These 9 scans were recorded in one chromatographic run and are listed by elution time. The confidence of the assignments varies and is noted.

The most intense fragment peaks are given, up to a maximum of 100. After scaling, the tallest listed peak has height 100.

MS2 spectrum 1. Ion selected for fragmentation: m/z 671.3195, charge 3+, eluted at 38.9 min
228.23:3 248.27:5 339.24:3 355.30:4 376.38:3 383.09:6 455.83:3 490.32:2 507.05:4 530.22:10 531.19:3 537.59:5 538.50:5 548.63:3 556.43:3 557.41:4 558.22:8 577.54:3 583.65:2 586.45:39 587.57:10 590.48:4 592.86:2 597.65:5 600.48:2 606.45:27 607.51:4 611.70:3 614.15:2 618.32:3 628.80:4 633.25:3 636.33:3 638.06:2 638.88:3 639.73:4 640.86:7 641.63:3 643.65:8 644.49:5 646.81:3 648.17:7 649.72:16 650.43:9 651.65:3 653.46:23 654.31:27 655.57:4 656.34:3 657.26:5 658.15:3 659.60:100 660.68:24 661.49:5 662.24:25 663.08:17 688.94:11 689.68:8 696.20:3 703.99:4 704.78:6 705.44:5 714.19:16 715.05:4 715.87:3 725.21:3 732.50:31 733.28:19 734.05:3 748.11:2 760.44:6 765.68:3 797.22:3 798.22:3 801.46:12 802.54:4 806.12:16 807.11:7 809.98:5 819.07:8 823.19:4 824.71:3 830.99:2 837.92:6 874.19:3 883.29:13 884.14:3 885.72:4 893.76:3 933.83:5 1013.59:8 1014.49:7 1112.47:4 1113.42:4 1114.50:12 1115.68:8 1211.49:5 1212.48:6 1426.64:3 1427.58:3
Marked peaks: y(3) = 376.38, y(5) = 586.45, y(7) = 801.46, y(12)++ = 659.60, b(10) = 1112.47, b(11) = 1211.49, b(11)++ = 606.45, b(12)++ = 649.72, b(13) = 1426.64, b(16)++ = 883.29, b(13)++ or y(6) = 714.19, y(5) isotope = 587.57, y(7) isotope = 802.54, b(13) isotope = 1427.58
Hits:
1) QFTSTEESSDVSQPLQTK [0.90]
Theoretical neutral mass: 2010.9382 Da
Explained intensity: 32%
Residues whose order the peaks leave open: Q1-E6, E7-D10, P14-L15, T17-K18

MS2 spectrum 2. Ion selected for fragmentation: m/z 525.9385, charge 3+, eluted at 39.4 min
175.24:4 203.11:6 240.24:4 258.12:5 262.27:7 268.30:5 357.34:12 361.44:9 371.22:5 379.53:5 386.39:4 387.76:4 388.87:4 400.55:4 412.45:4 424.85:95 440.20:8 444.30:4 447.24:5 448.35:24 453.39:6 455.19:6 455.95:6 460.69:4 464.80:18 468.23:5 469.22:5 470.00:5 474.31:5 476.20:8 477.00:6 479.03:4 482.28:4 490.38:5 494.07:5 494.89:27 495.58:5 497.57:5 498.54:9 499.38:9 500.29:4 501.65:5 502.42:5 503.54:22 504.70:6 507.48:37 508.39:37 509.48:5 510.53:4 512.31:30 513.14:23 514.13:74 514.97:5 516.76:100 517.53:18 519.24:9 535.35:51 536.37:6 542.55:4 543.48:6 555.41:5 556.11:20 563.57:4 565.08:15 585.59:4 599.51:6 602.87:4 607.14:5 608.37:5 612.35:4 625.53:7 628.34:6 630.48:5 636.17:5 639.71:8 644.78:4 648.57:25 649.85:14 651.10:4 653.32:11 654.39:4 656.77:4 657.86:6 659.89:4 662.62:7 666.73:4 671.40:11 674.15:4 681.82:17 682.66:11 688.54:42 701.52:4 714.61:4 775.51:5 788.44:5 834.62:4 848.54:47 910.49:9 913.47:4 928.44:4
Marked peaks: y(1) = 175.24, y(2) = 262.27, y(3) = 361.44, y(4) = 448.35, y(5) = 535.35, y(6) = 648.57, b(2) = 258.12, b(5) = 543.48, b(6) = 671.40, b(8) = 928.44, b(8)++ = 464.80, b(6)-H2O = 653.32, b(8)-H2O = 910.49, b(9)-H2O++ = 512.31, b(10)-H2O++ = 556.11, b(10)++ or y(10)-H2O++ = 565.08, y(5) isotope = 536.37
Hits:
1) EKGDIQEQLSSVSR [0.99]
Theoretical neutral mass: 1574.7900 Da
Explained intensity: 22%
Residues whose order the peaks leave open: E1-K2, G3-I5, E7-Q8

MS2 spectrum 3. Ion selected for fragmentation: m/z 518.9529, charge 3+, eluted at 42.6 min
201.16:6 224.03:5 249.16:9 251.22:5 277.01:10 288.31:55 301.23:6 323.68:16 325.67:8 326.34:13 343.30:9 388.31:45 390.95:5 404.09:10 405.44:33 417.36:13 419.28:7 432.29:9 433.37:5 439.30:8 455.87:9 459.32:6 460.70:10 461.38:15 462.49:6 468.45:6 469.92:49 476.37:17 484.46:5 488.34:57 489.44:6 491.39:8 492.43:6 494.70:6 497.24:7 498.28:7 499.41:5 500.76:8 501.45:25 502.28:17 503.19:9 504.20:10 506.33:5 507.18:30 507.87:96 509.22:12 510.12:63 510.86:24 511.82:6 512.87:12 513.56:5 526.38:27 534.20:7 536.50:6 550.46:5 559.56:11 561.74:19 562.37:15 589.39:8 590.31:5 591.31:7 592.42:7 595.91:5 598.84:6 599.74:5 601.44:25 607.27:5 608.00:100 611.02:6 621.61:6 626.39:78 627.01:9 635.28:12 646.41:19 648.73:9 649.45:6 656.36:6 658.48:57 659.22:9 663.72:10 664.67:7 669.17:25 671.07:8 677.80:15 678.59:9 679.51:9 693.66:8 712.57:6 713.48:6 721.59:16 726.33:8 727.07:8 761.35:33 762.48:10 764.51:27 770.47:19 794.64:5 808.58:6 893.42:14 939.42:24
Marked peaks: none
Hits: unknown

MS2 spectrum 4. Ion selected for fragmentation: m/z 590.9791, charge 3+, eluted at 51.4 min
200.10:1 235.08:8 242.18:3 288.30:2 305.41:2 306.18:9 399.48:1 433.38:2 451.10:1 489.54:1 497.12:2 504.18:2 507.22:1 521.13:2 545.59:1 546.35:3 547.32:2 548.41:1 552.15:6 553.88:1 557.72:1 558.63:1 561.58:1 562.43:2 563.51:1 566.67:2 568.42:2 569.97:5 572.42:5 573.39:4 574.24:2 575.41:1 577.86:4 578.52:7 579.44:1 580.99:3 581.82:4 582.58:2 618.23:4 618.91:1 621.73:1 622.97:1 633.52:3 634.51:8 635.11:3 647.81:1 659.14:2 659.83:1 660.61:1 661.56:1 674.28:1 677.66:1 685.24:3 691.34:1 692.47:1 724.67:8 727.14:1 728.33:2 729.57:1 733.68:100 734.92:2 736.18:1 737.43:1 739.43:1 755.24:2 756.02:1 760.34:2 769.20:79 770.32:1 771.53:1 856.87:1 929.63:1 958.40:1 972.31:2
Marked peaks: y(11)++ = 634.51, y(12)++ = 685.24, y(13)++ = 733.68, y(14)++ = 769.20, b(2) = 235.08, b(3) = 306.18
Hits:
1) SM[Oxidation]APTPPTGWRDVLVK [0.90]
Theoretical neutral mass: 1769.9134 Da
Explained intensity: 60%
Residues whose order the peaks leave open: S1-M2, P6-K16

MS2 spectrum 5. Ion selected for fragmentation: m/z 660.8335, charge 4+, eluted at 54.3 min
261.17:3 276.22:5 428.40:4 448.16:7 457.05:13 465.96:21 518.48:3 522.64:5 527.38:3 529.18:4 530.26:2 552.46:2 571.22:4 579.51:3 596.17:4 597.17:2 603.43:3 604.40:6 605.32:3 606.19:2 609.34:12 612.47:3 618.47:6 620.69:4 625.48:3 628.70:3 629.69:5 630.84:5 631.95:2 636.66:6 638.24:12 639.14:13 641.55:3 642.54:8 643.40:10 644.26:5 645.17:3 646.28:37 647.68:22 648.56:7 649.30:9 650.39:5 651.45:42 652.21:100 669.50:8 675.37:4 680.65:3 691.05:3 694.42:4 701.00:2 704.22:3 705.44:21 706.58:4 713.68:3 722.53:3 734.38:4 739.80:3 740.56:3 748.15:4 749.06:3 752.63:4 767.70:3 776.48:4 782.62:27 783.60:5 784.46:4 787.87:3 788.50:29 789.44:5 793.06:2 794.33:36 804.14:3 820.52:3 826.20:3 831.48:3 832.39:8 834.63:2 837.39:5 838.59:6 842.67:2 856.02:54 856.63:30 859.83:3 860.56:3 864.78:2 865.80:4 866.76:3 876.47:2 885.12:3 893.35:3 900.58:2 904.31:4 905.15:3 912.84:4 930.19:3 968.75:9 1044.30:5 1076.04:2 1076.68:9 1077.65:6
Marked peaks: none
Hits: no confident match

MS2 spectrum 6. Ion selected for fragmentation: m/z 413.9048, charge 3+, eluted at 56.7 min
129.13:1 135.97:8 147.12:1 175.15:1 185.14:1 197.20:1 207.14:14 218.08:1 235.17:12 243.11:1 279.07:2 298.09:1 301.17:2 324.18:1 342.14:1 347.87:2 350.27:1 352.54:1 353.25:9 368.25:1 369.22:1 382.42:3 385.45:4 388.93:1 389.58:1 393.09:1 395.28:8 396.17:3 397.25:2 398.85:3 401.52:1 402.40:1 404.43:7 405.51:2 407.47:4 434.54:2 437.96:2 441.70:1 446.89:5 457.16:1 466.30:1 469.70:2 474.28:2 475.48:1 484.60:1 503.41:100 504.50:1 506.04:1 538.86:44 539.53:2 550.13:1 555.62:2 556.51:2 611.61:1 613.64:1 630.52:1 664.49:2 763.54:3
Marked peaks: y(5) = 664.49, y(6) = 763.54, y(6)++ = 382.42, y(7)++ = 446.89, y(8)++ = 503.41, y(9)++ = 538.86, b(2) = 235.17, b(6)-H2O++ = 353.25, a(2) = 207.14, immonium Y = 135.97
Hits:
1) YALEVFKLEK [0.95]
Theoretical neutral mass: 1238.6911 Da
Explained intensity: 70%
Species: Magallana gigas
Residues whose order the peaks leave open: F6-K10

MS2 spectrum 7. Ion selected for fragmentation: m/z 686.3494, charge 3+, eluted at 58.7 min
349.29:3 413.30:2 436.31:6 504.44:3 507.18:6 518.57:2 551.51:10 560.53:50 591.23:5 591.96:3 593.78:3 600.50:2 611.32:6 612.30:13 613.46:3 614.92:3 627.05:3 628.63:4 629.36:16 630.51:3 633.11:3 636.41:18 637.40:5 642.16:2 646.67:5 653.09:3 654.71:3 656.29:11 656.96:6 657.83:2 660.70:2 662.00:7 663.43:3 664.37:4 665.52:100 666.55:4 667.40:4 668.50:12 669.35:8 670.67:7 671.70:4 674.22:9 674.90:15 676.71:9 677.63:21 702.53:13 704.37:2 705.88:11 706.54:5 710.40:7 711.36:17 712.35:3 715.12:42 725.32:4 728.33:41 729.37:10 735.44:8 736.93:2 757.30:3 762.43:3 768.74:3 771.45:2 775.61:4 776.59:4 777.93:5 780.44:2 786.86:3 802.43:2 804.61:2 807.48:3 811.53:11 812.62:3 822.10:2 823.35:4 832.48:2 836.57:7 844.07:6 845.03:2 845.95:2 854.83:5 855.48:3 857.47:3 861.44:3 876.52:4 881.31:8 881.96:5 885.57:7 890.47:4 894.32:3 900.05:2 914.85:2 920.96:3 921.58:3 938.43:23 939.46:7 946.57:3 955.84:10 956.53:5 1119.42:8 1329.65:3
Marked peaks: y(3) = 349.29, y(4) = 436.31, y(5) = 507.18, y(6) = 636.41, y(7) = 735.44, y(8) = 836.57, y(11) = 1119.42, y(11)++ = 560.53, y(13) = 1329.65, y(13)++ = 665.52, y(14)++ = 715.12, b(7) = 629.36, b(8) = 728.33, b(10) = 938.43, b(17)++ = 811.53, b(20)++ = 955.84, y(11)-H2O++ = 551.51, y(13)-H2O++ = 656.29, y(14)-H2O++ = 705.88, b(7)-NH3 = 612.30, b(15)-H2O++ = 702.53, b(15)++ or b(8)-NH3 = 711.36, b(7)-NH3 isotope = 613.46, b(7) isotope = 630.51, y(6) isotope = 637.40, b(8) isotope = 729.37, b(10) isotope = 939.46
Hits:
1) AADSGNLVPLPGETVEASAMK [0.99]
Theoretical neutral mass: 2056.0147 Da
Explained intensity: 59%
Residues whose order the peaks leave open: A1-L7, P9-L10, P11-E13, A19-M20

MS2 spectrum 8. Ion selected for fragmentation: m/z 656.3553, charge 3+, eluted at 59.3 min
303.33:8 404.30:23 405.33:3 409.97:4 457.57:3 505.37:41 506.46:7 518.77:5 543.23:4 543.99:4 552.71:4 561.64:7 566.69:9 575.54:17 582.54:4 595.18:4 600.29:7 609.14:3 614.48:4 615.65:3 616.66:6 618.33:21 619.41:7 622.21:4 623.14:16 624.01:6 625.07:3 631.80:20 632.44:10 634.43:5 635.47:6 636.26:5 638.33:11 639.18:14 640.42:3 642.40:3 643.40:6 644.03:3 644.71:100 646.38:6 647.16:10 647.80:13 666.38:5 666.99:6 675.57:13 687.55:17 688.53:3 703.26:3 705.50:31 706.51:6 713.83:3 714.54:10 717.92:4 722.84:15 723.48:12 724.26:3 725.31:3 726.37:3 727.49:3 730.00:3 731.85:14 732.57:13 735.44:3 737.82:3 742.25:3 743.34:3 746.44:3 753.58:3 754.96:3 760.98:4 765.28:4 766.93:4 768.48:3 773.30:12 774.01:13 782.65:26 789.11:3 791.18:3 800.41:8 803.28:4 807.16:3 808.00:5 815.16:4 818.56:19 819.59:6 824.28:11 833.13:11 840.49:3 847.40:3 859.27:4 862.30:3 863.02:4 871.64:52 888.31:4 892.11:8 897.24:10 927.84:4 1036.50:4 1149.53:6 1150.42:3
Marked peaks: y(2) = 303.33, y(3) = 404.30, y(4) = 505.37, y(5) = 618.33, y(6) = 705.50, y(7) = 818.56, b(9) = 1036.50, b(10)++ = 575.54, b(11)++ = 631.80, b(12)++ = 675.57, b(13)++ = 731.85, b(14)++ = 782.65, b(15)++ = 833.13, b(16)++ = 897.24, y(6)-H2O = 687.55, b(11)-H2O++ or y(16)+++ = 623.14, y(3) isotope = 405.33, y(4) isotope = 506.46, y(5) isotope = 619.41, y(6) isotope = 706.51, y(7) isotope = 819.59
Hits:
1) TVKEYVNSDILSLTTQR [0.99]
Theoretical neutral mass: 1966.0371 Da
Explained intensity: 36%
Residues whose order the peaks leave open: T1-D9

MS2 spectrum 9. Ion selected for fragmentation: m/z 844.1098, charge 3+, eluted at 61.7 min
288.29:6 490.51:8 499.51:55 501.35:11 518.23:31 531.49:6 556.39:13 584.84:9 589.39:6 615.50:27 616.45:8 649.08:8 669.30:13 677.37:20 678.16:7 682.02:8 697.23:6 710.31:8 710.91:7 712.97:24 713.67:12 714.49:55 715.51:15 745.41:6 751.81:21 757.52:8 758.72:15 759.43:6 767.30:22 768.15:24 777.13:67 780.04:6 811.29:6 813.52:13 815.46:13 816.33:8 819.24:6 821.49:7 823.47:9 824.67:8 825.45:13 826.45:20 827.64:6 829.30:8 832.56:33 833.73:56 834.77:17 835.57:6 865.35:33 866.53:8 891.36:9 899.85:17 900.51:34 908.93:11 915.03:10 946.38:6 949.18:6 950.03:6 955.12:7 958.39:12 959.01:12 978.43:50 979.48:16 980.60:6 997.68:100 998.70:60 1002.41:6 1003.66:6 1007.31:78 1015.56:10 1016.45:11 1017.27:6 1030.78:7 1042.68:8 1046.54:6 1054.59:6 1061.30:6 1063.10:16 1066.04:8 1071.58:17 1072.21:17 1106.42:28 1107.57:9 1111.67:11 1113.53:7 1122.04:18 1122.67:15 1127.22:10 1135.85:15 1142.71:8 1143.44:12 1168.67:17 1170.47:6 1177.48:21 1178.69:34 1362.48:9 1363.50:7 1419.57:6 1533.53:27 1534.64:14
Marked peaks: y(2) = 288.29, y(4) = 501.35, y(6) = 714.49, y(7) = 813.52, y(8) = 900.51, y(9) = 997.68, y(9)++ = 499.51, y(10) = 1111.67, y(10)++ = 556.39, y(11) = 1168.67, y(11)++ = 584.84, y(12)++ = 649.08, y(13)++ = 677.37, y(14)++ = 712.97, y(15)++ = 777.13, y(16)++ = 833.73, y(17)++ = 915.03, y(19)++ = 1007.31, y(20)++ = 1071.58, y(21)++ = 1135.85, b(4) = 518.23, b(7) = 865.35, b(8) = 978.43, b(9) = 1106.42, b(10) = 1177.48, b(12) = 1362.48, b(12)++ = 682.02, b(13) = 1419.57, b(13)++ = 710.31, b(14) = 1533.53, b(14)++ = 767.30, b(17)++ = 908.93, b(19)++ = 1015.56, b(21)++ = 1122.04, b(22)++ = 1178.69, y(5) or b(5) = 615.50, y(18)++ or b(18)++ = 958.39, y(6) isotope = 715.51, b(7) isotope = 866.53, b(8) isotope = 979.48, y(9) isotope = 998.70, b(9) isotope = 1107.57, b(12) isotope = 1363.50, b(14) isotope = 1534.64
Hits:
1) FIQEPSYIQAGQGNPSVVNNVLR [0.99]
Theoretical neutral mass: 2529.2976 Da
Explained intensity: 67%
Species: Magallana gigas
Residues whose order the peaks leave open: F1-I2, P5-S6, V18-N19, N20-V21

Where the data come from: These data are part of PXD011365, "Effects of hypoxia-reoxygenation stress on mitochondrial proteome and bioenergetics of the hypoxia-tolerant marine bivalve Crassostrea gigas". Sample: Magallana gigas. Recorded for this sample: material: gill mitochondria. Proteins were proteolysed with trypsin. Fragmented using CID. MS2 resolution: low (0.5 m/z tolerance).